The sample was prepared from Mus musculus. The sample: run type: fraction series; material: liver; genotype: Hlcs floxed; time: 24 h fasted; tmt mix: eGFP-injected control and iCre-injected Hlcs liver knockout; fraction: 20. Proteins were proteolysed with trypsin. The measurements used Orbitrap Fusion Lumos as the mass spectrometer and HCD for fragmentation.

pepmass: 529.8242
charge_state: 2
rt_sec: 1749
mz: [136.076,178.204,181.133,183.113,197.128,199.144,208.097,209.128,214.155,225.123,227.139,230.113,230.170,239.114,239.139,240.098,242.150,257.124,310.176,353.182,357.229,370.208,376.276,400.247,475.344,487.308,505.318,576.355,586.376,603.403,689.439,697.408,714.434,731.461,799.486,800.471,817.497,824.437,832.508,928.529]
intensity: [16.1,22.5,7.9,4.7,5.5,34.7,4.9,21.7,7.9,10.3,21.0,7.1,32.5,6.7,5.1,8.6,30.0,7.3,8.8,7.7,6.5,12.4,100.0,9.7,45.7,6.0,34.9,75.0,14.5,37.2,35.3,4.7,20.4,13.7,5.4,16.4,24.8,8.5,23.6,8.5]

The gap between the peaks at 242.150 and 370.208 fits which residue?
With a residue mass of 128.059, glutamine (Q) matches the gap of 128.058.

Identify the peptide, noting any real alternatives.
1) LQQLAEK[TMT6plex], probability 99%

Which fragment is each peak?
376.276,y1
576.355,y3
689.439,y4
505.318,y2
230.170,whole tag
242.150,b2
817.497,y5
800.471,y5-NH3
370.208,b3
225.123,b2-NH3
400.247,y5-H2O^2+
928.529,y6-NH3
214.155,a2
353.182,b3-NH3
257.124,internal-QQ
487.308,y2-H2O
799.486,y5-H2O

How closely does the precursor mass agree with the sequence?
Using the theoretical m/z of 529.8240, one obtains an error of +0.4 ppm.

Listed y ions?
y1, y2, y3, y4 and y5.